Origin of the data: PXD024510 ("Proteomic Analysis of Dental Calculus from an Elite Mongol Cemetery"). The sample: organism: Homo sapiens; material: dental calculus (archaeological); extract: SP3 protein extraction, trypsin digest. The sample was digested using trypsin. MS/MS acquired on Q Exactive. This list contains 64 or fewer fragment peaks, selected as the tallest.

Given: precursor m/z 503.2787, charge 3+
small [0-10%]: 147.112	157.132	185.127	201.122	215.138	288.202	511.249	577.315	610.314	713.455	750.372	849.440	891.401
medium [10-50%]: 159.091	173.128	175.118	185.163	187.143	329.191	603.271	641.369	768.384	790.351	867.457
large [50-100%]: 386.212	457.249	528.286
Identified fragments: y(1) 175.118 | y(3) 329.191 | y(4) 386.212 | y(5) 457.249 | y(6) 528.286 | y(7) 641.369 | y(12)++ 577.315 | b(7) 768.384 | b(8) 867.457 | b(7)-H2O 750.372 | b(8)-H2O 849.440 | internal IA-CO 157.132 | internal IA 185.127 | internal PQEGV 511.249 | internal PQEGVV 610.314
Hits: {"EKPQEGVVIAAGPGR": "99%"}
Molecular formula: C65H110N20O21; Calculated monoisotopic mass: 1506.8154 Da; Explained intensity: 75%